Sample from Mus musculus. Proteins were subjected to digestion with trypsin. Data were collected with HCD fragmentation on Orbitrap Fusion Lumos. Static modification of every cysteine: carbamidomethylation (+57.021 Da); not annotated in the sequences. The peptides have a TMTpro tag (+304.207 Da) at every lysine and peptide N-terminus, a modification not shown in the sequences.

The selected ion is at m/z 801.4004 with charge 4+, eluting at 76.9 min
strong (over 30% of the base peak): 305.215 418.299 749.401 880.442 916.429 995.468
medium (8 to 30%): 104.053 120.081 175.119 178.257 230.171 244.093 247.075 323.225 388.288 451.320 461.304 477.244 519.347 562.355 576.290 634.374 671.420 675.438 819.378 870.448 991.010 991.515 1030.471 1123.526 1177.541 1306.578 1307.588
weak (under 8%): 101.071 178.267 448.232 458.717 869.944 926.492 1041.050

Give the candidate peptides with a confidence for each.
ITDDMDQVELKEFNPNEQSWR
Probability: 0.90

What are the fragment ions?
175.12 = y1 +R | 448.23 = y3 +SW | 576.29 = y4 +Q | 819.38 = y6 +NE | 916.43 = y7 +P | 458.72 = y7(2+) | 1030.47 = y8 +N | 1177.54 = y9 +F | 1306.58 = y10 +E | 869.94 = y11(2+) +K | 926.49 = y12(2+) +L | 991.01 = y13(2+) +E | 418.30 = b1 +I | 519.35 = b2 +T | 634.37 = b3 +D | 749.40 = b4 +D | 880.44 = b5 +M | 995.47 = b6 +D | 1123.53 = b7 +Q | 244.09 = internal-DQ | 247.08 = internal-DM | 562.36 = internal-KE | 675.44 = internal-ELK | 101.07 = imm(Q) | 104.05 = imm(M) | 120.08 = imm(F) | 305.22 = tag ion | 870.45 = y11(2+) 13C | 991.52 = y13(2+) 13C | 1307.59 = y10 13C